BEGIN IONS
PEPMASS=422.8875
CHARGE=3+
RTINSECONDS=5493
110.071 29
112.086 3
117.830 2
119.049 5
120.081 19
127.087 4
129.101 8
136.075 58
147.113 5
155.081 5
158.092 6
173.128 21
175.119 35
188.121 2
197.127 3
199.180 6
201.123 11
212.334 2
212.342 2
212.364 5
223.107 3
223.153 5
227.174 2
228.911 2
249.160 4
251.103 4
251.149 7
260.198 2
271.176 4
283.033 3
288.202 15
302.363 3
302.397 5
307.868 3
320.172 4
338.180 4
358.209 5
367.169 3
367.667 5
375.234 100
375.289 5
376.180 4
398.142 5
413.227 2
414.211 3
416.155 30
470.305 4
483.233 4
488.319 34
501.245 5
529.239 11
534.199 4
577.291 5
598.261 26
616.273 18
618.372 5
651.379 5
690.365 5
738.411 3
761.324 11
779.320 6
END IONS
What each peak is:
m/z 110.071: immonium H
m/z 112.086: immonium R-NH3
m/z 136.075: immonium Y
m/z 158.092: y1-NH3
m/z 173.128: int LS-CO
m/z 175.119: y1
m/z 188.121: y3²⁺
m/z 201.123: int LS
m/z 223.153: int HL-CO
m/z 251.103: a2
m/z 251.149: int HL
m/z 271.176: y2-NH3
m/z 288.202: y2
m/z 320.172: int HLS-H2O
m/z 338.180: int HLS
m/z 358.209: y3-NH3
m/z 375.234: y3
m/z 398.142: b3-H2O
m/z 414.211: int YHL
m/z 416.155: b3
m/z 470.305: y4-H2O
m/z 488.319: y4
m/z 501.245: a4
m/z 529.239: b4
m/z 598.261: b5-H2O
m/z 616.273: b5
m/z 651.379: y5
m/z 738.411: y6
m/z 761.324: b6-H2O
Best match: DYHLSYLSLR - 99%
Modifications: none
Molecular formula: C58H87N15O17
Calculated mass: 1265.6404 Da
Precursor error: +0.2 ppm
Explained intensity: 77%
Bond coverage: 7 of 9
Neutral mass: 1265.641 Da
Residues the ladder does not order: D1-H3

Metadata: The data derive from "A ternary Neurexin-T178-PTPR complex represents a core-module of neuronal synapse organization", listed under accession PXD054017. Organisms in this study: Mus musculus and Rattus norvegicus. Sample details: material: brain membrane fraction; treatment: none (input membranes); method: Q Exactive HF-X, HCD top25. Enzyme used for proteolysis: trypsin. Tandem mass spectra were obtained by HCD.